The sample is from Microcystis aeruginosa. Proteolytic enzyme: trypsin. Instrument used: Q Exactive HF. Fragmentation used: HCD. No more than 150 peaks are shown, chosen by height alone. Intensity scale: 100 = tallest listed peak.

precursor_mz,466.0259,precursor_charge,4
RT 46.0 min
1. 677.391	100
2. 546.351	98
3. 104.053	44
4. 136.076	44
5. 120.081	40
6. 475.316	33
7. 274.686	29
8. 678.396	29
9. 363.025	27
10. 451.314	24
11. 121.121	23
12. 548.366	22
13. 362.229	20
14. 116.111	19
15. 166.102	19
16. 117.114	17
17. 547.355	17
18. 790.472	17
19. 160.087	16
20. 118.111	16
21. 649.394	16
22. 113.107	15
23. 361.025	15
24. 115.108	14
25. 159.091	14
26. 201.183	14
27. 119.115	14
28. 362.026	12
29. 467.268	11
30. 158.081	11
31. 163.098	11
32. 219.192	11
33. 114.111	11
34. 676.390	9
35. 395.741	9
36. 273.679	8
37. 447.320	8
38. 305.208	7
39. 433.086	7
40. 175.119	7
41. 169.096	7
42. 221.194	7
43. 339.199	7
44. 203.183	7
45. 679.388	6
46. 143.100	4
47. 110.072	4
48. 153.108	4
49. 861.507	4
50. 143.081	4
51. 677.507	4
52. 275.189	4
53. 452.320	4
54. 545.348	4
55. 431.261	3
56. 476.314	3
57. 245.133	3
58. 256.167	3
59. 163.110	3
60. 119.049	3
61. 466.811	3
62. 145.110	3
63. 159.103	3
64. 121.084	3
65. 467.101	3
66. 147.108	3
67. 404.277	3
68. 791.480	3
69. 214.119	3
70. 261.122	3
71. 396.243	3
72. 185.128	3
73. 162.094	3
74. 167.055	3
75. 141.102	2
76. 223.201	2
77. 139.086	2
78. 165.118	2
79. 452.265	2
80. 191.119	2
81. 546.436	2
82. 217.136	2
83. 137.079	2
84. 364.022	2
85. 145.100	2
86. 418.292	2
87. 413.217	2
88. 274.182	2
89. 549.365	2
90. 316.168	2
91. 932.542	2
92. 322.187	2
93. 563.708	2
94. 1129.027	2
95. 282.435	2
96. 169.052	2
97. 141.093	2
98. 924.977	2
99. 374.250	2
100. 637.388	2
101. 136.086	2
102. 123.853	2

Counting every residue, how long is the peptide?
It contains 12 residues.

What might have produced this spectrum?
[iTRAQ8plex]-GIAMIAAAFYPK[iTRAQ8plex], firm, 99%

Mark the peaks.
imm. M 104.053
reporter ion 113.107
reporter ion 114.111
reporter ion 115.108
reporter ion 116.111
reporter ion 117.114
reporter ion 118.111
reporter ion 119.115
reporter ion 121.121
imm. Y 136.076
imm. Y isotope 137.079
int. AA 143.081
int. IA 185.128
int. AAA 214.119
int. YP 261.122
y(2)^2 274.686
y(2)^2 isotope 275.189
intact tag 305.208
int. IAM 316.168
b(1) 362.229
a(2) 447.320
y(1) 451.314
y(1) isotope 452.320
b(2) 475.316
b(3) 546.351
b(3) isotope 547.355
y(2) 548.366
y(2) isotope 549.365
a(4) 649.394
b(4) 677.391
b(4) isotope 678.396
b(5) 790.472
b(5) isotope 791.480
b(6) 861.507
b(7) 932.542

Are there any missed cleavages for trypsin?
There are none.